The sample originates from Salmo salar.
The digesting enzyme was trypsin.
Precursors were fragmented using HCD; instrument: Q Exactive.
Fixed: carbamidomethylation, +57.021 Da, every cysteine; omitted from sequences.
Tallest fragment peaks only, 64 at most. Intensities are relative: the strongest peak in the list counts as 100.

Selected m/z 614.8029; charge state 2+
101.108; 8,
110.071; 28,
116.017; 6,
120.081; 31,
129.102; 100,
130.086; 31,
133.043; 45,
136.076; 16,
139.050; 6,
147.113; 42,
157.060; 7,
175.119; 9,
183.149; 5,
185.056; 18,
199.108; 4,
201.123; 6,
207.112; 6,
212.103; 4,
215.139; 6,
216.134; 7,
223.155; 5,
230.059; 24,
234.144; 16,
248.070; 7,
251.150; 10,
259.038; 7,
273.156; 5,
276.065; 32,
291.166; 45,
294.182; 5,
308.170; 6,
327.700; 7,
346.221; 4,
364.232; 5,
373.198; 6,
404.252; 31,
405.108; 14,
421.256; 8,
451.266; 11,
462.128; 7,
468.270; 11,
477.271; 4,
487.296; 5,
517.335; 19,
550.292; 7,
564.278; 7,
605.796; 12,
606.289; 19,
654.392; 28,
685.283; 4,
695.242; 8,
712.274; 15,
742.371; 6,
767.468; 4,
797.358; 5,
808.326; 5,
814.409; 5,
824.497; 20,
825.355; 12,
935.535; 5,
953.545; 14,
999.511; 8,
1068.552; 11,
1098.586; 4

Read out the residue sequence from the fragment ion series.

In neutral form, the 2+ precursor at m/z 614.8029 has a mass of 1227.591 Da.

Take water plus a proton (19.018) as the start and read the y series from the C-terminus:
y1 147.113: +128.095 = K
y2 234.144: +87.031 = S
y3 291.166: +57.022 = G
y4 404.252: +113.086 = L/I
y5 517.335: +113.083 = L/I
y6 654.392: +137.057 = H
y7 767.468: +113.076 = L/I
y8 824.497: +57.029 = G
y9 953.545: +129.048 = E
y10 1068.552: +115.007 = D
Final y -> MH+: 160.05 = C(+57.02)

b-ion series, N-terminus onward, starting at 1.007 (a proton):
b2 276.065: +275.058 = a gap that may be C(+57.02) + D (this step gives no order)
b3 405.108: +129.043 = E
b4 462.128: +57.020 = G
b6 712.274: +250.146 = a gap that may be H + L/I (this step gives no order)
b7 825.355: +113.081 = L/I

For the matched peptide, CDEGLHLLGSK, the calculated mass is 1227.592 Da. The steps do not tell L from I, so the letters chosen there are not shown by the ladders.

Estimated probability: 99%
Labelled peaks:
imm K 101.108
imm H 110.071
y1-H2O 129.102
y1-NH3 130.086
a1 133.043
y1 147.113
y2-H2O 216.134
internal-LH-CO 223.155
y2 234.144
a2 248.070
internal-LH 251.150
y3-H2O 273.156
b2 276.065
y3 291.166
internal-GLH 308.170
y6²⁺ 327.700
internal-LHL 364.232
y4 404.252
b3 405.108
internal-GLHL 421.256
b4 462.128
y9-H2O²⁺ 468.270
y9²⁺ 477.271
y5 517.335
prec-H2O²⁺ 605.796
prec-NH3²⁺ 606.289
y6 654.392
b6 712.274
y7 767.468
a7 797.358
y8 824.497
b7 825.355
y9-H2O 935.535
y9 953.545
y10 1068.552